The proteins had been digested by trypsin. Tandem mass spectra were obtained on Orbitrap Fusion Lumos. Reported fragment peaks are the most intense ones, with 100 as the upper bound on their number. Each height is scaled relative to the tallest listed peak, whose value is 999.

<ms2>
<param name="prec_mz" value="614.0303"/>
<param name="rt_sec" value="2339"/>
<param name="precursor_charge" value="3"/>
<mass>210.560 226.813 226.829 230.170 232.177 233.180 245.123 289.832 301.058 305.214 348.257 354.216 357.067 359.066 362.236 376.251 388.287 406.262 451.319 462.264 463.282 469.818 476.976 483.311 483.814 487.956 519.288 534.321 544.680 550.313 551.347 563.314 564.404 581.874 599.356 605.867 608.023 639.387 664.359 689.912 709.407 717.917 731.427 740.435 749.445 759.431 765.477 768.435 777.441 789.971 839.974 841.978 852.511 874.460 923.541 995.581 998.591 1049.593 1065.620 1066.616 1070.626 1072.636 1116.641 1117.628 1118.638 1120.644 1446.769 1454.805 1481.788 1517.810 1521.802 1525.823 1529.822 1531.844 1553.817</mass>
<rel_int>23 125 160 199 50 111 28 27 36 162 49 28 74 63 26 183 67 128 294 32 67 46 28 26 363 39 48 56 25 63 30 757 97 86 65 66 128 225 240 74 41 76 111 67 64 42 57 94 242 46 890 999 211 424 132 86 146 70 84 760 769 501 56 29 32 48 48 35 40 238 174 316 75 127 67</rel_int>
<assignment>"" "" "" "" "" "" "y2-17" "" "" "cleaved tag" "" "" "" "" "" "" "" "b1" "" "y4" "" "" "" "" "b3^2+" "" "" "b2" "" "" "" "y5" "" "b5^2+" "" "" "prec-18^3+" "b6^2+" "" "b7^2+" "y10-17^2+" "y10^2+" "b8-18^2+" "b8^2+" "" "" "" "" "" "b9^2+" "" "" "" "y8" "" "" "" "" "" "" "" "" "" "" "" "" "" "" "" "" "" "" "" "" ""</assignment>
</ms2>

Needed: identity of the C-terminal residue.
Arginine, written R.

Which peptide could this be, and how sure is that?
1. (+304.21)-TQK(+304.21)PVDTTVSR	0.99

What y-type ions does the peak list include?
y4, y5, y8 and y10.